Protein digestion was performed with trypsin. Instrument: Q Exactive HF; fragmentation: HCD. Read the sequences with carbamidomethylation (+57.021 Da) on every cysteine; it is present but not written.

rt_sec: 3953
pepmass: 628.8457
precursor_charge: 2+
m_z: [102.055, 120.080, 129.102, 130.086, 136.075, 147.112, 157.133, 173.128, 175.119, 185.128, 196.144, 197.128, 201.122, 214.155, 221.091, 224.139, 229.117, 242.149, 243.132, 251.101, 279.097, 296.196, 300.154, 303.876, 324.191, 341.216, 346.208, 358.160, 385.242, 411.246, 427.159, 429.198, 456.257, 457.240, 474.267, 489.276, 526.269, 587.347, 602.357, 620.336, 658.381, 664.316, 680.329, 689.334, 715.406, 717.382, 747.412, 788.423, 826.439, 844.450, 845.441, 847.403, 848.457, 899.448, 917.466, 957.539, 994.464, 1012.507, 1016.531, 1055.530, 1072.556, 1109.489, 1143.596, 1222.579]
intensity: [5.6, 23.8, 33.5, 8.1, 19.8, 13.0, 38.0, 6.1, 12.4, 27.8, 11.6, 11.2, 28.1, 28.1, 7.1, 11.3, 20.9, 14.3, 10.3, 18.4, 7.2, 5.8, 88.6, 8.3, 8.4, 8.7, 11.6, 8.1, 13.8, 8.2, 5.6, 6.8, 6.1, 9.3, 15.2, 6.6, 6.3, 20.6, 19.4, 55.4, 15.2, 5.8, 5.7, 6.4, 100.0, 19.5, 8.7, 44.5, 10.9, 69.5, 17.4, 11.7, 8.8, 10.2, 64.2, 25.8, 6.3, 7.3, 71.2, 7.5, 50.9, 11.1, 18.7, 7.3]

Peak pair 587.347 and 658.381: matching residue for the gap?
The two peaks differ by 71.034; this matches alanine (A), residue mass 71.037.

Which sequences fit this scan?
LADLEGALQQAK
P(correct): 99%

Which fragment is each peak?
715.406: y7
300.154: b3
844.450: y8
620.336: precursor-NH3++
1072.556: y10
157.133: a2
129.102: y1-H2O
201.122: y2-NH3
214.155: internal LQ-CO
185.128: b2
957.539: y9
229.117: internal DL
587.347: y5
1143.596: y11
658.381: y6
474.267: y4
242.149: internal LQ
147.112: y1
346.208: y3
826.439: y8-H2O
243.132: internal LE
457.240: y4-NH3
358.160: internal DLE
130.086: y1-NH3
1055.530: y10-NH3
429.198: internal ADLE
456.257: y4-H2O
102.055: immonium E